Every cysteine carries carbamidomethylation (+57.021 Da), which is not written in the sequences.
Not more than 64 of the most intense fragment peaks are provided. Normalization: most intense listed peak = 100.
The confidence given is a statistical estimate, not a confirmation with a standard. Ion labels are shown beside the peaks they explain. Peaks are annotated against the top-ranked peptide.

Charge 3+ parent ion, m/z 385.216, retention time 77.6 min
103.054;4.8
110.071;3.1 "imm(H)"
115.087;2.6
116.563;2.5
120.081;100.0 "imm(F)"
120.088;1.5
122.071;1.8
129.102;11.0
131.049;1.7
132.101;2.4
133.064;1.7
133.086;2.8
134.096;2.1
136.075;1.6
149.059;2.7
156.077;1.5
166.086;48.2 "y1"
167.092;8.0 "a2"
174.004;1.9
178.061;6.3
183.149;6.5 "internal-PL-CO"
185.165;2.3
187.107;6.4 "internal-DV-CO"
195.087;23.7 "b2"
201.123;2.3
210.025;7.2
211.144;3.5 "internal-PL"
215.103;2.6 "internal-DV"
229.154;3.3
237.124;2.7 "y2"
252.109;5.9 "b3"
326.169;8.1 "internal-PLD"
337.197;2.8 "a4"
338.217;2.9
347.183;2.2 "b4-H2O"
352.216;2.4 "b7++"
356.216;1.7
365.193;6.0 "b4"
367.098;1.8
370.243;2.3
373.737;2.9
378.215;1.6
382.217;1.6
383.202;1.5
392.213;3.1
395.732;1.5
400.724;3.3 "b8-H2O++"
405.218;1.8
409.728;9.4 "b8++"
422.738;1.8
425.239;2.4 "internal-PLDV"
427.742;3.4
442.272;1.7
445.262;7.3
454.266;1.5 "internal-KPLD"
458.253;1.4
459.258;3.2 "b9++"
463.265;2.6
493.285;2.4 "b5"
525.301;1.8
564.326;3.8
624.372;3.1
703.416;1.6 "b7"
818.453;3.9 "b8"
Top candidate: GHGLKPLDVAF - almost certain, 99%
PTMs: none; Calculated mass: 1152.6291 Da; Bonds covered: 8 of 10; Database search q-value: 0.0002; Protein's organism: Homo sapiens; Precursor neutral mass: 1152.626 Da; Order not fixed by the main ion series: G1-H2, P6-L7

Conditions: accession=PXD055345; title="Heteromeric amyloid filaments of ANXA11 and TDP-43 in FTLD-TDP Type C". In terms of species, the sample is from Homo sapiens. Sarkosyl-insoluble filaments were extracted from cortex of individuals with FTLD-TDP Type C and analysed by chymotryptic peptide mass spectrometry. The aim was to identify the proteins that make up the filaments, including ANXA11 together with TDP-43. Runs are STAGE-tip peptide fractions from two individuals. The sample: material: prefrontal cortex, sarkosyl-insoluble filament extract; clinical group: FTLD-TDP type C; extract: sarkosyl-insoluble, chymotrypsin digest; fraction: 4. Enzyme used for proteolysis: chymotrypsin. Instrument = Q Exactive Plus; fragmentation = HCD.